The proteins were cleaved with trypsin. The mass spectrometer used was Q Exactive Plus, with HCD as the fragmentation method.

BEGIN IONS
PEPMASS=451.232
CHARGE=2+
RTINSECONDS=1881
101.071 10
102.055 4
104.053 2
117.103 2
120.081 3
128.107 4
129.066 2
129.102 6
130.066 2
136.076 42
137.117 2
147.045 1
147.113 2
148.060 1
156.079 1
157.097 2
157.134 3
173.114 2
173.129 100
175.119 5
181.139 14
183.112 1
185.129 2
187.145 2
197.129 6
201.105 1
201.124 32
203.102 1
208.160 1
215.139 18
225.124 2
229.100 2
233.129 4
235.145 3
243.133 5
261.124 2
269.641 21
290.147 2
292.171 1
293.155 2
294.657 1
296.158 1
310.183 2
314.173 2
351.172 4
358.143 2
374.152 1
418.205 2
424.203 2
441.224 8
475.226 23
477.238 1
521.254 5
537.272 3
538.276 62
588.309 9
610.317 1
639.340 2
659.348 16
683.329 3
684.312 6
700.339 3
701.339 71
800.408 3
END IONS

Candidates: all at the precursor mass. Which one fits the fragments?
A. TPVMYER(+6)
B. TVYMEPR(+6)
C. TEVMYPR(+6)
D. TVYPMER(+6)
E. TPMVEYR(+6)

The peptide is TVYPMER(+6) (D). Matching b and y ions: 3 for A, 7 for B, 2 for C, 9 for D and 2 for E.

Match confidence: 0.99
Interpreted peaks:
ion	m/z
E immonium	102.055
M immonium	104.053
Y immonium	136.076
a2	173.129
y1	181.139
b2-H2O	183.112
int. PM-CO	201.105
b2	201.124
int. PM	229.100
int. YP-CO	233.129
int. YP	261.124
y4++	269.641
y2-H2O	292.171
y2-NH3	293.155
y2	310.183
y5++	351.172
int. PME	358.143
y3	441.224
y4-NH3	521.254
y4	538.276
y5-H2O	683.329
y5-NH3	684.312
y5	701.339
y6	800.408